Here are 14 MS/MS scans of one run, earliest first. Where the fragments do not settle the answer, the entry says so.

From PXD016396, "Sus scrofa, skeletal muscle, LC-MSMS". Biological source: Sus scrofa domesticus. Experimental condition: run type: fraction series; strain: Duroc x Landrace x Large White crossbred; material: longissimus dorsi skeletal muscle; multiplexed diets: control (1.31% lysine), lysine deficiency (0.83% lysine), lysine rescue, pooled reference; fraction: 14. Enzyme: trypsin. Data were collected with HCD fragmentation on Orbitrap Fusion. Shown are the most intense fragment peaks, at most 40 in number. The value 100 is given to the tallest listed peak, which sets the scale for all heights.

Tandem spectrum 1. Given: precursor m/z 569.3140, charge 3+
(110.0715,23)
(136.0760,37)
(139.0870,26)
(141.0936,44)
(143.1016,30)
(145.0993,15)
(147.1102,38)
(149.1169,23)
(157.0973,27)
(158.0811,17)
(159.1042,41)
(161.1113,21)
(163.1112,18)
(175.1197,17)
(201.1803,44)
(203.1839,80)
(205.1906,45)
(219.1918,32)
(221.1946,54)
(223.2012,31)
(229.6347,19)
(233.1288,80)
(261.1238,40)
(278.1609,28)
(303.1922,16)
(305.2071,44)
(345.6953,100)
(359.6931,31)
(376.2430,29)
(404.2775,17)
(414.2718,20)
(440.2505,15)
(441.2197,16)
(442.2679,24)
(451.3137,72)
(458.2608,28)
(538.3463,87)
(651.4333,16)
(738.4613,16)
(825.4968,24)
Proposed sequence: (itraq8)-H(ox)PYYSSISK(itraq8) (long shot); alternatively (itraq8)-HP(ox)YYSSISK(itraq8) (long shot)
Marked peaks (first sequence): 451.3137 is y1; 538.3463 is y2; 651.4333 is y3; 738.4613 is y4; 825.4968 is y5; 458.2608 is b1; 229.6347 is b1²⁺; 278.1609 is b2²⁺; 359.6931 is b3²⁺; 441.2197 is b4²⁺; 110.0715 is immonium H; 136.0760 is immonium Y

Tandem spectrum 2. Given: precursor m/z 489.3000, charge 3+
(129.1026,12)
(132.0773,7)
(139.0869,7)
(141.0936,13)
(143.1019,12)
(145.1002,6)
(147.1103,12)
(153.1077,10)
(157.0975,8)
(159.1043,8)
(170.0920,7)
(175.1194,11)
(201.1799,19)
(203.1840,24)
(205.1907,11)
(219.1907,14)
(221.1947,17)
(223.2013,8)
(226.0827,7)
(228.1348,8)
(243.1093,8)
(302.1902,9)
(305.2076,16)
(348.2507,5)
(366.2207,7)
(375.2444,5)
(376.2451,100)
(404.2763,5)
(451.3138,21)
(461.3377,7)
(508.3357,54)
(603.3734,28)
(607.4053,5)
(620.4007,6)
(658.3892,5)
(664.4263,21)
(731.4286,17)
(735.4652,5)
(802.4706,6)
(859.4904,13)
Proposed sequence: (itraq8)-AINQAGVGK(itraq8) (near certain)
PTMs: an iTRAQ 8-plex tag on the N-terminus and an iTRAQ 8-plex tag on K9
Mass error: -6.3 ppm
Marked peaks: 451.3138 is y1; 508.3357 is y2; 607.4053 is y3; 664.4263 is y4; 735.4652 is y5; 376.2451 is b1; 603.3734 is b3; 731.4286 is b4; 802.4706 is b5; 859.4904 is b6; 348.2507 is a1; 461.3377 is a2; 129.1026 is int GV-CO; 157.0975 is int GV; 228.1348 is int IN; 243.1093 is int NQ

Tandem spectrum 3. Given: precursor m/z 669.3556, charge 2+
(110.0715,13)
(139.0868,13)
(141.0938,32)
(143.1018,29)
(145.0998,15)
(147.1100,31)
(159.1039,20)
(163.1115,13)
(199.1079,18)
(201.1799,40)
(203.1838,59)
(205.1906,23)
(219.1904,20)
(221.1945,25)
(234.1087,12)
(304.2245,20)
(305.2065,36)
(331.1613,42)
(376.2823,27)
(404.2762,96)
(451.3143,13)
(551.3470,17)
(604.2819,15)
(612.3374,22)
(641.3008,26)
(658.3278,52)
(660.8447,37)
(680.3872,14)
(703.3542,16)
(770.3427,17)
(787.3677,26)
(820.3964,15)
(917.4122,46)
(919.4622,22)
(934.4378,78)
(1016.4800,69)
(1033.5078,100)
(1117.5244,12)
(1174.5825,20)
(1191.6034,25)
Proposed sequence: (itraq8)-VFEGNRPTN (near certain)
PTMs: an iTRAQ 8-plex tag on the N-terminus
Mass error: -5.7 ppm
Marked peaks: 234.1087 is y2; 331.1613 is y3; 658.3278 is y6; 787.3677 is y7; 934.4378 is y8; 404.2762 is b1; 551.3470 is b2; 680.3872 is b3; 641.3008 is y6-NH3; 770.3427 is y7-NH3; 917.4122 is y8-NH3; 376.2823 is a1; 660.8447 is parent-NH3²⁺; 199.1079 is int PT

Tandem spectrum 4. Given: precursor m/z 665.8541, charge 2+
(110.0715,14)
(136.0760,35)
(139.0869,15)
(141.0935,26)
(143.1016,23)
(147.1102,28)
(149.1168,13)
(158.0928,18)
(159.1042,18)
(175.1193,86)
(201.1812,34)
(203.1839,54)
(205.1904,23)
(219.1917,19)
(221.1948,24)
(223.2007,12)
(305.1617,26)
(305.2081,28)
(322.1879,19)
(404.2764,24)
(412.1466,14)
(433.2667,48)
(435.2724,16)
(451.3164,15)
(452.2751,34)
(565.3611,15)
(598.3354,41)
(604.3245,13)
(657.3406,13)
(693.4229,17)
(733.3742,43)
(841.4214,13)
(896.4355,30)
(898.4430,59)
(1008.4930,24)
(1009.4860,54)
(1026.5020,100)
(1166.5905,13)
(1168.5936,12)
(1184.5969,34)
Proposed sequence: (itraq8)-QGNEYLFR (near certain)
PTMs: an iTRAQ 8-plex tag on the N-terminus
Mass error: -3.6 ppm
Marked peaks: 175.1193 is y1; 322.1879 is y2; 435.2724 is y3; 598.3354 is y4; 841.4214 is y6; 898.4430 is y7; 733.3742 is b4; 896.4355 is b5; 158.0928 is y1-NH3; 305.1617 is y2-NH3; 657.3406 is parent-NH3²⁺; 136.0760 is immonium Y

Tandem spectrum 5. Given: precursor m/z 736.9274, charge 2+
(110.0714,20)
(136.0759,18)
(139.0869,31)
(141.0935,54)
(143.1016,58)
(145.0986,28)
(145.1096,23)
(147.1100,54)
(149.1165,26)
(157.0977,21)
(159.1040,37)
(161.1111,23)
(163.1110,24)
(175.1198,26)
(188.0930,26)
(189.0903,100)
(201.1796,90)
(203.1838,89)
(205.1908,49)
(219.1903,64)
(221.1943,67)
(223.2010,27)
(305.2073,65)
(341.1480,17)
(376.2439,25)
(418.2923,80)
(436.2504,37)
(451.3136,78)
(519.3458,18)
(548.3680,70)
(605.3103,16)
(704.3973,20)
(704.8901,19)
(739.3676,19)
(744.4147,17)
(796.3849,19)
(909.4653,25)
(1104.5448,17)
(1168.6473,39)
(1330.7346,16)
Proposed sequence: (itraq8)-MSTDGLIK(itraq8) (very likely)
PTMs: an iTRAQ 8-plex tag on the N-terminus and an iTRAQ 8-plex tag on K8
Mass error: -8.6 ppm
Marked peaks: 451.3136 is y1; 436.2504 is b1; 739.3676 is b4; 796.3849 is b5; 909.4653 is b6

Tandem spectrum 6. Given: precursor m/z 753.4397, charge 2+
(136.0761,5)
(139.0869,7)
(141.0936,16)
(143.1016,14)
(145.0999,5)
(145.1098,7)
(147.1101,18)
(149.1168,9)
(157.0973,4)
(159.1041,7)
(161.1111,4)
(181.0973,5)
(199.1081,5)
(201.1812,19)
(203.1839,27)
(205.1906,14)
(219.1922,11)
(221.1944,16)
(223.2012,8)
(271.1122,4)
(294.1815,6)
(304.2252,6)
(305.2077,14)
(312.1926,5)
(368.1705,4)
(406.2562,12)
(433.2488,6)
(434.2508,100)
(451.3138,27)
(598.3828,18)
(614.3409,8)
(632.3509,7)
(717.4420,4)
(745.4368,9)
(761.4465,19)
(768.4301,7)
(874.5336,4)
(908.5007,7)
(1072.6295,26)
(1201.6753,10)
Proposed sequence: (itraq8)-EPTIYFK(itraq8) (near certain)
PTMs: an iTRAQ 8-plex tag on the N-terminus and an iTRAQ 8-plex tag on K7
Mass error: -6.8 ppm
Marked peaks: 451.3138 is y1; 598.3828 is y2; 761.4465 is y3; 874.5336 is y4; 1072.6295 is y6; 434.2508 is b1; 632.3509 is b3; 745.4368 is b4; 908.5007 is b5; 614.3409 is b3-H2O; 406.2562 is a1; 717.4420 is a4; 181.0973 is int PT-H2O; 199.1081 is int PT; 294.1815 is int PTI-H2O; 312.1926 is int PTI; 136.0761 is immonium Y

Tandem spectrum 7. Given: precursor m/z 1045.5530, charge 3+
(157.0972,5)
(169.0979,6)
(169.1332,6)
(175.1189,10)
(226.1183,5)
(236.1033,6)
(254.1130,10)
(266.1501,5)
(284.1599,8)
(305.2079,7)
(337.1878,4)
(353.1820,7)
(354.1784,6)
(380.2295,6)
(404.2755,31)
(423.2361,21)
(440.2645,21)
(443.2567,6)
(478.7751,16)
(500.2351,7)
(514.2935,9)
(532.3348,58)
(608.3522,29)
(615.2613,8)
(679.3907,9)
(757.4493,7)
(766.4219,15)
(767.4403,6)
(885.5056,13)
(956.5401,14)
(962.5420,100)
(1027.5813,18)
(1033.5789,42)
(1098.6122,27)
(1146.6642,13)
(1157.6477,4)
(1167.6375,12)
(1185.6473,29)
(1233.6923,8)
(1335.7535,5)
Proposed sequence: (itraq8)-VQPQQAAASPSSVEDTSLAPVSAPAPPAR isolated at M+1 (near certain)
PTMs: an iTRAQ 8-plex tag on the N-terminus
Marked peaks: 175.1189 is y1; 440.2645 is y4; 608.3522 is y6; 679.3907 is y7; 766.4219 is y8; 962.5420 is y10; 1033.5789 is y11; 1146.6642 is y12; 1233.6923 is y13; 404.2755 is b1; 532.3348 is b2; 757.4493 is b4; 885.5056 is b5; 956.5401 is b6; 1027.5813 is b7; 1098.6122 is b8; 1185.6473 is b9; 423.2361 is y4-NH3; 1167.6375 is b9-H2O; 1157.6477 is a9; 169.0979 is int AP; 226.1183 is int QP; 266.1501 is int PAP; 284.1599 is int PVS; 337.1878 is int APAP; 354.1784 is int QPQ; 500.2351 is int PSSVE; 615.2613 is int PSSVED

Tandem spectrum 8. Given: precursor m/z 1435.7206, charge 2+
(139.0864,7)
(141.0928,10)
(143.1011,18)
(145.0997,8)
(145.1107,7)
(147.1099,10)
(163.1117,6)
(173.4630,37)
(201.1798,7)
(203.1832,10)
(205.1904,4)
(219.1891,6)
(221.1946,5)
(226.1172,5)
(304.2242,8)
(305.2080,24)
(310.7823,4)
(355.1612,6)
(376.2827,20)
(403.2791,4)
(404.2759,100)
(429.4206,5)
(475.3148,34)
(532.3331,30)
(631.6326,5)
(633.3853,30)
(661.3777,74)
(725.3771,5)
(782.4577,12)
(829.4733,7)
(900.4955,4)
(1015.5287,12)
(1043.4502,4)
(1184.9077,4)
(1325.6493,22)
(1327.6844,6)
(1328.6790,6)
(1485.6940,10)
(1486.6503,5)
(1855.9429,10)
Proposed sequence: (itraq8)-VAGEPAADGTVLC(cam)PSC(cam)QAPTRPQAL (very likely)
PTMs: an iTRAQ 8-plex tag on the N-terminus, carbamidomethylation on C13 and carbamidomethylation on C16
Mass error: -3.6 ppm
Marked peaks: 782.4577 is y7; 1325.6493 is y12; 1485.6940 is y13; 1855.9429 is y17; 404.2759 is b1; 475.3148 is b2; 532.3331 is b3; 661.3777 is b4; 829.4733 is b6; 900.4955 is b7; 1015.5287 is b8; 376.2827 is a1; 633.3853 is a4; 226.1172 is int PQ; 355.1612 is int AGEP; 305.2080 is whole tag

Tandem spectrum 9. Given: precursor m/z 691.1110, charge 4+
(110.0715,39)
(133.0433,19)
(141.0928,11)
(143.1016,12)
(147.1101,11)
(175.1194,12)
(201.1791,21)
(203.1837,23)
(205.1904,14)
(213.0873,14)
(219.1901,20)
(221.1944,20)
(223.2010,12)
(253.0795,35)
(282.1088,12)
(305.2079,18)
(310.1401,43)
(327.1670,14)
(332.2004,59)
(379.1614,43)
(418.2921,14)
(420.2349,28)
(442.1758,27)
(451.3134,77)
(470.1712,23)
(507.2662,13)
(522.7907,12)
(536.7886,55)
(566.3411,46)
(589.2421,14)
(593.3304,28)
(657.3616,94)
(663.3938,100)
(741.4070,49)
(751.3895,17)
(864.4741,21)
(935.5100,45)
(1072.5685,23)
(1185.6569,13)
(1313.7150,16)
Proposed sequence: (itraq8)-DSPFIAHIQPAPPDC(cam)FPDK(itraq8) isolated at M+1 (near certain)
PTMs: an iTRAQ 8-plex tag on the N-terminus, carbamidomethylation on C15 and an iTRAQ 8-plex tag on K19
Marked peaks: 451.3134 is y1; 566.3411 is y2; 663.3938 is y3; 332.2004 is y3²⁺; 420.2349 is b1; 507.2662 is b2; 751.3895 is b4; 864.4741 is b5; 935.5100 is b6; 1072.5685 is b7; 536.7886 is b7²⁺; 1185.6569 is b8; 593.3304 is b8²⁺; 1313.7150 is b9; 657.3616 is b9²⁺; 741.4070 is b11²⁺; 213.0873 is int PD; 310.1401 is int PPD; 470.1712 is int PPDC(cam); 110.0715 is immonium H; 133.0433 is immonium C(cam)

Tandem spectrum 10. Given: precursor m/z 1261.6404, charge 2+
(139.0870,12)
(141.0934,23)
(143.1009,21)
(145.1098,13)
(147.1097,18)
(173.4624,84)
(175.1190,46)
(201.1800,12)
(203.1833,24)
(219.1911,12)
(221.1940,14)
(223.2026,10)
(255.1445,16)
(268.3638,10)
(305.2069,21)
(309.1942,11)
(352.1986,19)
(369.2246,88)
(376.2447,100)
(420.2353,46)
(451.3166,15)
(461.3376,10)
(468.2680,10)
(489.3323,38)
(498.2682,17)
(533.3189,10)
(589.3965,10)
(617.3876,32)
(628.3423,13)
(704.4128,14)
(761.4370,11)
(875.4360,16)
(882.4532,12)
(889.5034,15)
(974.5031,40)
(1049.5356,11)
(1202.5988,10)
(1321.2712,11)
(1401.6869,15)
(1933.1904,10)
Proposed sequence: (itraq8)-ALQSGQC(cam)AGAALDVFTEEPPR isolated at M+1 (near certain)
PTMs: an iTRAQ 8-plex tag on the N-terminus and carbamidomethylation on C7
Marked peaks: 175.1190 is y1; 369.2246 is y3; 498.2682 is y4; 875.4360 is y7; 974.5031 is y8; 1202.5988 is y10; 1401.6869 is y13; 376.2447 is b1; 489.3323 is b2; 617.3876 is b3; 704.4128 is b4; 761.4370 is b5; 889.5034 is b6; 1049.5356 is b7; 255.1445 is y2-NH3; 352.1986 is y3-NH3; 461.3376 is a2; 589.3965 is a3

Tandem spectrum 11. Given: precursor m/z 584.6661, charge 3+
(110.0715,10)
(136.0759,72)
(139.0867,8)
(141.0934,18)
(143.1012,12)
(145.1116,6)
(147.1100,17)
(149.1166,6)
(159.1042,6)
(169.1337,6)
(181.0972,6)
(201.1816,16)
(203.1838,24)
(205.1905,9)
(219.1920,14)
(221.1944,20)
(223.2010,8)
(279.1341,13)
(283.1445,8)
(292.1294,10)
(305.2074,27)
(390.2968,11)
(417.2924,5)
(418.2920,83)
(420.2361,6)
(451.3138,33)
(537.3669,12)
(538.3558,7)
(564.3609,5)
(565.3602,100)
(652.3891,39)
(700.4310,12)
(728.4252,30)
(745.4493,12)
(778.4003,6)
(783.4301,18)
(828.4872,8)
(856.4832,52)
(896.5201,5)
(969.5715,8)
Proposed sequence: (itraq8)-IFYQIMSNK(itraq8) (near certain)
PTMs: an iTRAQ 8-plex tag on the N-terminus and an iTRAQ 8-plex tag on K9
Mass error: -7.8 ppm
Marked peaks: 451.3138 is y1; 652.3891 is y3; 783.4301 is y4; 896.5201 is y5; 418.2920 is b1; 565.3602 is b2; 728.4252 is b3; 856.4832 is b4; 969.5715 is b5; 390.2968 is a1; 537.3669 is a2; 700.4310 is a3; 828.4872 is a4; 292.1294 is int YQ; 136.0759 is immonium Y

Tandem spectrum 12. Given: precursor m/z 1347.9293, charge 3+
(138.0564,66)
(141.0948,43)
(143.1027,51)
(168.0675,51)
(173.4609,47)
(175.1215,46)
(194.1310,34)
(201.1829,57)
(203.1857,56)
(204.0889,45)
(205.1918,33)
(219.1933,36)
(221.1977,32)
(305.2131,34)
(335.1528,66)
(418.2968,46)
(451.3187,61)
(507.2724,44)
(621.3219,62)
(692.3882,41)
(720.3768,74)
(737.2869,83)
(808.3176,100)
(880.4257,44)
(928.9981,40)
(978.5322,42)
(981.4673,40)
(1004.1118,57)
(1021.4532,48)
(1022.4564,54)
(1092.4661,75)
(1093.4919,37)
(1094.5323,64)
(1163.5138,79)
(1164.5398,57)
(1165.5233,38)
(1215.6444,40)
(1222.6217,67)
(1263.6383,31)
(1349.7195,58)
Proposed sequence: (itraq8)-SDNVC(cam)TLQLNSLDSSDMGNYTC(cam)VAANVAGSEEC(cam)R (very likely)
PTMs: an iTRAQ 8-plex tag on the N-terminus, carbamidomethylation on C5, carbamidomethylation on C22 and carbamidomethylation on C33
Mass error: -2.5 ppm
Marked peaks: 175.1215 is y1; 335.1528 is y2; 737.2869 is y6; 808.3176 is y7; 1021.4532 is y9; 1092.4661 is y10; 1163.5138 is y11; 507.2724 is b2; 621.3219 is b3; 720.3768 is b4; 880.4257 is b5; 981.4673 is b6; 1094.5323 is b7; 1222.6217 is b8; 692.3882 is a4; 305.2131 is whole tag; 1022.4564 is y9+i

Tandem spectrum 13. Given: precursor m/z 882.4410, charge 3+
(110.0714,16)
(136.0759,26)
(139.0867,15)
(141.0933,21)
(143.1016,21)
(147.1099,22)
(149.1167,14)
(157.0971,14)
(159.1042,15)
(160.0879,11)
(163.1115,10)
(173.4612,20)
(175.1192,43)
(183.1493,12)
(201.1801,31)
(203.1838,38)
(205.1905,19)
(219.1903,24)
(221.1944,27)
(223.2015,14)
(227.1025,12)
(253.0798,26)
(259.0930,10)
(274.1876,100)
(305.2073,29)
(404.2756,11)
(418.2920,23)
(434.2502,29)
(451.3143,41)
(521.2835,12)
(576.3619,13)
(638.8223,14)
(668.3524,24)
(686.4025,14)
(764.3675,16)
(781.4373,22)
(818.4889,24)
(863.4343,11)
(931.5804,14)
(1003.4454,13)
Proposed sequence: (itraq8)-ESFLPEFVN(deam)GDFDSIRPDVR isolated at M+1 (likely)
Marked peaks: 175.1192 is y1; 274.1876 is y2; 638.8223 is y11²⁺; 434.2502 is b1; 521.2835 is b2; 668.3524 is b3; 781.4373 is b4

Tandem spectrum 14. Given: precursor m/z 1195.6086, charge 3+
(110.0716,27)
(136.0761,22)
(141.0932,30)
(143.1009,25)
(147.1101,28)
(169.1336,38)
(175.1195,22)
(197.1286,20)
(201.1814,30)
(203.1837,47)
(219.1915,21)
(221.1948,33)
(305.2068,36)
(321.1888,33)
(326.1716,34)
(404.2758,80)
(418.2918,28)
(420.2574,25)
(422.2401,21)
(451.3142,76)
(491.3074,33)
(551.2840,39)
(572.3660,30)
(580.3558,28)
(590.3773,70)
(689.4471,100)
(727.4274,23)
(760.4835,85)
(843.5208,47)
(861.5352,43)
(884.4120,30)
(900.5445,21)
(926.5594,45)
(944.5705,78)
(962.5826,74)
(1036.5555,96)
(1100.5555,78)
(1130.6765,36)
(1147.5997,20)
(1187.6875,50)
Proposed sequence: (itraq8)-VSVVATTPAGPVEAFDFAEYQPEM(ox)FEK(itraq8) isolated at M+1 (very likely); alternatively (itraq8)-VSVVATTPAGPVEAFDFAEYQP(ox)EMFEK(itraq8) isolated at M+1 (long shot)
PTMs: an iTRAQ 8-plex tag on the N-terminus, oxidation on M24 and an iTRAQ 8-plex tag on K27
Marked peaks (first sequence): 451.3142 is y1; 580.3558 is y2; 727.4274 is y3; 1100.5555 is y6; 404.2758 is b1; 491.3074 is b2; 590.3773 is b3; 689.4471 is b4; 760.4835 is b5; 861.5352 is b6; 962.5826 is b7; 1130.6765 is b9; 1187.6875 is b10; 1036.5555 is y6-CH4SO; 572.3660 is b3-H2O; 843.5208 is b6-H2O; 944.5705 is b7-H2O; 169.1336 is int PV-CO; 197.1286 is int PV; 326.1716 is int PVE; 422.2401 is int PAGPV; 551.2840 is int PAGPVE; 136.0761 is immonium Y